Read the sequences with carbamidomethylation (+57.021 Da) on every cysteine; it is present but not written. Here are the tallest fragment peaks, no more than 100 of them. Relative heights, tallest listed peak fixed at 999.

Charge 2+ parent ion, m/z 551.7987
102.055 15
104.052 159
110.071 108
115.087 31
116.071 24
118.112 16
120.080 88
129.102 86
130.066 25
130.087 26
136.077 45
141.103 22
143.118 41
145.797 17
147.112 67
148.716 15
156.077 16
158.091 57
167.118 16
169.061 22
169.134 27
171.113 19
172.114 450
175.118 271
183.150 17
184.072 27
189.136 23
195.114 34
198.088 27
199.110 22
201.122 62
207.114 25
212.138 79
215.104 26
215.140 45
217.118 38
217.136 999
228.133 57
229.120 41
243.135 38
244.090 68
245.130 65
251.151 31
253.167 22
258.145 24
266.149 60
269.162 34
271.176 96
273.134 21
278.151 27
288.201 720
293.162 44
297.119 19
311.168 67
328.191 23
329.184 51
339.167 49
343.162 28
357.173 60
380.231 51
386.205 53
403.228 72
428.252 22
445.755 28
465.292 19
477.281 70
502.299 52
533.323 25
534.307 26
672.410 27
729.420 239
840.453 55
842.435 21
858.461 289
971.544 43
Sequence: MIEGGLVDLR - 99%
Mods: none
Precursor mass error: -2.2 ppm
Bonds covered: 7 of 9
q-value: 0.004
Order not shown by the fragments: G4-L6
Peak identities: 102.055 -> imm. E | 104.052 -> imm. M | 143.118 -> int(GL-CO) | 158.091 -> y1-NH3 | 171.113 -> int(GL) | 175.118 -> y1 | 217.136 -> a2 | 228.133 -> int(GGL) | 243.135 -> int(IE) | 244.090 -> int(EGG) | 245.130 -> b2 | 271.176 -> y2-NH3 | 288.201 -> y2 | 328.191 -> y6-NH3++ | 357.173 -> int(IEGG) | 386.205 -> y3-NH3 | 403.228 -> y3 | 502.299 -> y4 | 729.420 -> y7 | 840.453 -> y8-H2O | 858.461 -> y8 | 971.544 -> y9

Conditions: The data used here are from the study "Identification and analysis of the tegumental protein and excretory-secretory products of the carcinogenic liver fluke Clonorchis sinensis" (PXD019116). The study's record names Rattus norvegicus and Clonorchis sinensis. Recorded for this sample: time: adult stage. Proteolysis: trypsin. The measurements were made on LTQ Orbitrap Elite.